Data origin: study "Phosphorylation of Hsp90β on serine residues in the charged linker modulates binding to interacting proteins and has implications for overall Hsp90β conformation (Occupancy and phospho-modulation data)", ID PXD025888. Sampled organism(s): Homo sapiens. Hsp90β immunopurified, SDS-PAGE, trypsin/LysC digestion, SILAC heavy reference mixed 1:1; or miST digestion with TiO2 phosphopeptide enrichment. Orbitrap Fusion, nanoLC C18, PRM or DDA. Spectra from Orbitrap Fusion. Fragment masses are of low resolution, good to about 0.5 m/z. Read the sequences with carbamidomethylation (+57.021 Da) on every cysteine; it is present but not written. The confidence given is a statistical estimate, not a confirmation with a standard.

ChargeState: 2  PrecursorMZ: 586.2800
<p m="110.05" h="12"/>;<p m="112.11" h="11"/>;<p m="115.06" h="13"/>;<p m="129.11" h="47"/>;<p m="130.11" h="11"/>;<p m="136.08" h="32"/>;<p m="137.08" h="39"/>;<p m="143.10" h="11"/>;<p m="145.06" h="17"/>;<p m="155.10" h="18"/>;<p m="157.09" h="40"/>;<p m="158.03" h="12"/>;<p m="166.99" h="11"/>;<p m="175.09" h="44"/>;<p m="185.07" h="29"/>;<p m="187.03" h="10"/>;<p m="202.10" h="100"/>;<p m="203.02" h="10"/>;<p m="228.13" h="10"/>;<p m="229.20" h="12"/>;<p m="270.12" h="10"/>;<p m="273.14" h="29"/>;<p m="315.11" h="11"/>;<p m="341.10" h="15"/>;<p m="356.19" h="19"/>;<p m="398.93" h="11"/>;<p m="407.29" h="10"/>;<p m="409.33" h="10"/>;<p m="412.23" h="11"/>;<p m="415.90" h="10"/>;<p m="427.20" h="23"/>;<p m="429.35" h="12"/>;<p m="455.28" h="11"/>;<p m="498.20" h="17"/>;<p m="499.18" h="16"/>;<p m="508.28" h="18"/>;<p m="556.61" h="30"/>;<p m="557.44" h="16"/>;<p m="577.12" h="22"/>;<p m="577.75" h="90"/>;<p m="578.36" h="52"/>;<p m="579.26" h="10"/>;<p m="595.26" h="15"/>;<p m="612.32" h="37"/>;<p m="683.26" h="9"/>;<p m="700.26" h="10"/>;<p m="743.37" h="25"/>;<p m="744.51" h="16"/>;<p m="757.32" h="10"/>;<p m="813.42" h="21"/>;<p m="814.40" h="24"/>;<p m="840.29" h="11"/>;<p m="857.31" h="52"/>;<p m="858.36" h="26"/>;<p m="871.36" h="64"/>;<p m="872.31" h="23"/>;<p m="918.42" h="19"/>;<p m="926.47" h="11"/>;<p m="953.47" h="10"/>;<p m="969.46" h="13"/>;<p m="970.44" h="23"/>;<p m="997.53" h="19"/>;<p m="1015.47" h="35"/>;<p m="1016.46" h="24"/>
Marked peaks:
m/z 202.10: b2
m/z 857.31: y8
m/z 612.32: y6
m/z 185.07: y1 or b2-17
m/z 858.36: y8 13C
m/z 743.37: y7
m/z 970.44: y9
m/z 427.20: y4
m/z 577.12: p-18^2+
m/z 356.19: y3
m/z 498.20: y5
m/z 744.51: y7 13C
m/z 595.26: y6-17
m/z 969.46: b10-18
m/z 429.35: y8^2+ or b4
m/z 412.23: b4-17
m/z 315.11: b3
m/z 953.47: y9-17
Match: SNLNMNAAGNR[Label:13C(6)15N(4)] 0.99
Modified residues: a heavy SILAC label on R11; Mass error: +1.3 ppm; Intensity explained: 32%; Taxon: Homo sapiens; Neutral mass: 1170.545 Da; Stretches of unproven order: S1-N2, G9-R11